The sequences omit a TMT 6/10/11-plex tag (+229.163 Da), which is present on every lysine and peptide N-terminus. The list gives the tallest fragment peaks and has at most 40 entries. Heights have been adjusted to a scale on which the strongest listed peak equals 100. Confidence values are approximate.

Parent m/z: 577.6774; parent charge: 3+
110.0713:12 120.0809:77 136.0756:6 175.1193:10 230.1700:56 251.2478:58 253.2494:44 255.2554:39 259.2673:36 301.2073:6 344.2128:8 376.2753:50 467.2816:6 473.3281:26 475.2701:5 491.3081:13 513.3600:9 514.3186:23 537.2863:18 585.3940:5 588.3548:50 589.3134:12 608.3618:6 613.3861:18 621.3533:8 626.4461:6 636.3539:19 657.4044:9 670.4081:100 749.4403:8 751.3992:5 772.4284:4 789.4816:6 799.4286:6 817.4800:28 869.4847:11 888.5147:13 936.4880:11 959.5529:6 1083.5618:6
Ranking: {"SYGVLIPDQGIALR": "highly likely"}
Modified residues: only the fixed ones; Calculated monoisotopic mass: 1729.9930 Da; Matched intensity: 17%; Cleavages seen: 7 of 13; Observed mass: 1730.010 Da; Order taken from the database: S1-G3, Q9-L13
Matched peaks: y1 175.1193, y6 657.4044, y7 772.4284, y8 869.4847, b3 537.2863, b4 636.3539, b5 749.4403, a4 608.3618, imm Y 136.0756, cleaved tag 230.1700

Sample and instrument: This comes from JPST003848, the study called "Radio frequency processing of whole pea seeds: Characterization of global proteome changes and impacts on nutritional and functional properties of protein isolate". The material is from Lathyrus oleraceus subsp. oleraceus. Experimental condition: material: seed protein isolate. Proteins were cut into peptides with trypsin. Instrument | Q Exactive.